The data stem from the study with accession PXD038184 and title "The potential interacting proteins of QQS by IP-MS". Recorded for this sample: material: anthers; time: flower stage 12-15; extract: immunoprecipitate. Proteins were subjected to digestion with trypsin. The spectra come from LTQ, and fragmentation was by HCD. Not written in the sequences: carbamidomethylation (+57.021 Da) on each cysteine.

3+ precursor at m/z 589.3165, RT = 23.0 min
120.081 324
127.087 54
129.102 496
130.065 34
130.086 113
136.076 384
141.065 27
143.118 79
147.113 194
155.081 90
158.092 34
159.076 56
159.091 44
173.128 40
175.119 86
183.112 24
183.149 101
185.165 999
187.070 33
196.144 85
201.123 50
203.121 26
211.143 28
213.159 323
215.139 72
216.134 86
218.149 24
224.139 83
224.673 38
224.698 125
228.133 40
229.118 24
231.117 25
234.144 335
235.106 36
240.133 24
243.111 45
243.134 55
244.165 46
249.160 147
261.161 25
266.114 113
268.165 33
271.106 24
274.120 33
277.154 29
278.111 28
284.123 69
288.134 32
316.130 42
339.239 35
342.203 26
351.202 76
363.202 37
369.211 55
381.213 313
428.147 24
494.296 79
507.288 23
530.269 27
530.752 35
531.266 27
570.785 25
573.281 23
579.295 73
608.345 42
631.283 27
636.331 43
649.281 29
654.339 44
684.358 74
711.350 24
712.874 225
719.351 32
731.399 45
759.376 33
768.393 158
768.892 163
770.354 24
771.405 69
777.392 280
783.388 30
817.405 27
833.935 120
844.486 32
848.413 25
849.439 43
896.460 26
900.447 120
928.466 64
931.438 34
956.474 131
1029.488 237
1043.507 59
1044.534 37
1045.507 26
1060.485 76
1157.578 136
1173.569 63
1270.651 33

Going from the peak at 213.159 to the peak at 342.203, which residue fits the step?
The gap amounts to 129.044; the matching residue is glutamate (E) at residue mass 129.043.

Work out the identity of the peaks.
147.113 y1, 234.144 y2, 381.213 y3, 494.296 y4, 608.345 y5, 771.405 y6, 900.447 y7, 1029.488 y8, 1157.578 y9, 579.295 y9 2+, 684.358 y11 2+, 712.874 y12 2+, 777.392 y13 2+, 833.935 y14 2+, 213.159 b2, 342.203 b3, 129.102 y1-H2O, 130.086 y1-NH3, 216.134 y2-H2O, 363.202 y3-H2O, 570.785 y9-NH3 2+, 768.393 y13-H2O 2+, 185.165 a2, 127.087 int(GP-CO), 155.081 int(GP), 159.076 int(EG-CO), 183.149 int(PL-CO), 187.070 int(EG), 211.143 int(PL), 215.139 int(LE-CO), 228.133 int(NI), 235.106 int(FS), 243.134 int(LE), 261.161 int(IF), 266.114 int(EGP-H2O), 268.165 int(GPL), 278.111 int(YN), 284.123 int(EGP), 339.239 int(PLK), 120.081 immonium F, 136.076 immonium Y, 768.892 y13-H2O 2+ isotope

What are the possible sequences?
VLEGPLKEEYNIFSK 0.99

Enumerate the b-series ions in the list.
b2 and b3.